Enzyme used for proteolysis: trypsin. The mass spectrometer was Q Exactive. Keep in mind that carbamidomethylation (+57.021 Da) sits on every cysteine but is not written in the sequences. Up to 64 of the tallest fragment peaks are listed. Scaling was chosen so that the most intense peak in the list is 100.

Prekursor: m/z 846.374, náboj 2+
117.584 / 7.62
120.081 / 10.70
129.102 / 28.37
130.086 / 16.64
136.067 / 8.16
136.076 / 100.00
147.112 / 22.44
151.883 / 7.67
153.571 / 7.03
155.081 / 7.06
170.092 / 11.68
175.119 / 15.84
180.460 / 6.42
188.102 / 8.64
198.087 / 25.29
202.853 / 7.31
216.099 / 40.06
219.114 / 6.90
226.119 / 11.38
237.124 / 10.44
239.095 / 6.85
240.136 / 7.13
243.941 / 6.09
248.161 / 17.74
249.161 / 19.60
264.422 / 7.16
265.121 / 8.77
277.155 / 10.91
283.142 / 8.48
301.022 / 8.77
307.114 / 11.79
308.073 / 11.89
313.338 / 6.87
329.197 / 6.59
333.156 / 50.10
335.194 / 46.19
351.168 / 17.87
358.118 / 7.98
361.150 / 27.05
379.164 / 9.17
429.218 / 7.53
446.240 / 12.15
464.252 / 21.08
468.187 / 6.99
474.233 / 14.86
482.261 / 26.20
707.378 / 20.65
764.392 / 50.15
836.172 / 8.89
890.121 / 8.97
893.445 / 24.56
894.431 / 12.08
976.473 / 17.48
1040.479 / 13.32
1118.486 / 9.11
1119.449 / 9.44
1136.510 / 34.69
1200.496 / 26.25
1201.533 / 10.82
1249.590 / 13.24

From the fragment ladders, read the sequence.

The 2+ precursor ion, m/z 846.374, has neutral mass 1690.733 Da.

y series | from C-terminus | start H2O + H+ (19.018):
y1 147.112: +128.094 = K
y2 248.161: +101.049 = T
y3 335.194: +87.033 = S
y4 482.261: +147.067 = F
y6 707.378: +225.117 = possibly P + Q
y7 764.392: +57.014 = G
y8 893.445: +129.053 = E
y9 1040.479: +147.034 = M(+15.99)
y10 1200.496: +160.017 = C(+57.02)
The gap from the last y ion to the whole peptide (MH+) is 491.24, which corresponds to a gap, not read here

Stepping through the b ions from the N-terminus, beginning from a proton (1.007):
b(n) 216.099: +215.092 = possibly N + T, or Q + S
b(n) 379.164: +163.065 = Y

b 379.164 plus y 1200.496 differs from the neutral mass plus two protons by 113.09 = L/I

These steps get as far as (215.092 Da)YLCM[Oxidation]EG(225.117 Da)FSTK, leaving the gaps open. L = Leu or Ile.

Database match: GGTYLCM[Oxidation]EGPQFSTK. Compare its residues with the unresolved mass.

215.092 = GGT (calculated 215.091)
225.117 = PQ (calculated 225.111)
Peptide mass: 1690.733 Da (calculated).

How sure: secure, 99%
Marked peaks: 120.081 -> F immonium, 129.102 -> y(1)-H2O, 130.086 -> y(1)-NH3, 136.076 -> Y immonium, 147.112 -> y(1), 155.081 -> internal GP, 188.102 -> a(3), 198.087 -> b(3)-H2O, 216.099 -> b(3), 226.119 -> internal PQ, 237.124 -> internal TY-CO, 248.161 -> y(2), 249.161 -> internal YL-CO, 265.121 -> internal TY, 277.155 -> internal YL, 283.142 -> internal GPQ, 308.073 -> internal CM[Oxidation], 335.194 -> y(3), 351.168 -> a(4), 361.150 -> b(4)-H2O, 379.164 -> b(4), 464.252 -> y(4)-H2O, 474.233 -> b(5)-H2O, 482.261 -> y(4), 707.378 -> y(6), 764.392 -> y(7), 893.445 -> y(8), 976.473 -> y(9)-CH4SO, 1040.479 -> y(9), 1136.510 -> y(10)-CH4SO, 1200.496 -> y(10), 1249.590 -> y(11)-CH4SO